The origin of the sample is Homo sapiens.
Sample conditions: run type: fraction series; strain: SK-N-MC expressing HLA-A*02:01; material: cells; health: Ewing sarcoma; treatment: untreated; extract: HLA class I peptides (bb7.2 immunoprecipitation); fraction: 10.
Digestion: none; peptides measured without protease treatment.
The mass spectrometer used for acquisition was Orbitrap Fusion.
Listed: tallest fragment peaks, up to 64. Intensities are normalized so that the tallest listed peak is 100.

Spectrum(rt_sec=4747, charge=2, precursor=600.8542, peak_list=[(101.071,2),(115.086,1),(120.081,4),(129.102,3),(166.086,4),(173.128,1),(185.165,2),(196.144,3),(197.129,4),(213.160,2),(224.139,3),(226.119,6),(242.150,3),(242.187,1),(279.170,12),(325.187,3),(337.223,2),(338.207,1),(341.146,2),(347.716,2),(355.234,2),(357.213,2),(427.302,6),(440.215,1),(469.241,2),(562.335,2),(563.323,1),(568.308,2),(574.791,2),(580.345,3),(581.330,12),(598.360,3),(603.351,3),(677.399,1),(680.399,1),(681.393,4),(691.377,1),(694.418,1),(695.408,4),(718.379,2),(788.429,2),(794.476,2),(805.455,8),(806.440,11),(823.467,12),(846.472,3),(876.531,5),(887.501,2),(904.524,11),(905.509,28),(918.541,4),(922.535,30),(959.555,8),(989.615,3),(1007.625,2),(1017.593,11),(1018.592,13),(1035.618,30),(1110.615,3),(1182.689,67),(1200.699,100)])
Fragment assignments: y1 (166.086); y2 (279.170); y5 (603.351); y6 (718.379); y7 (846.472); y8 (959.555); b2 (242.150); b3 (355.234); b5 (598.360); b6 (695.408); b7 (823.467); b8 (922.535); b9 (1035.618); b2-18 (224.139); b3-18 (337.223); b3-17 (338.207); b5-18 (580.345); b5-17 (581.330); b6-18 (677.399); b7-18 (805.455); b7-17 (806.440); b8-18 (904.524); b8-17 (905.509); b9-17 (1018.592); a1 (101.071); a9 (1007.625); precursor (1200.699); internal VL-28 (185.165); internal VL (213.160); internal PQ (226.119); internal LK (242.187); internal PQV (325.187); internal DPQ (341.146); internal LKD (357.213); internal DPQV (440.215); internal KDPQ (469.241); immonium F (120.081)
Assignment: QLLKDPQVLF
Estimated confidence: 99%
PTMs: none; Elemental formula: C57H93N13O15; Calculated mass: 1199.6914 Da; Cleavages seen: 8 of 9; Residues the ladder does not order: Q1-L2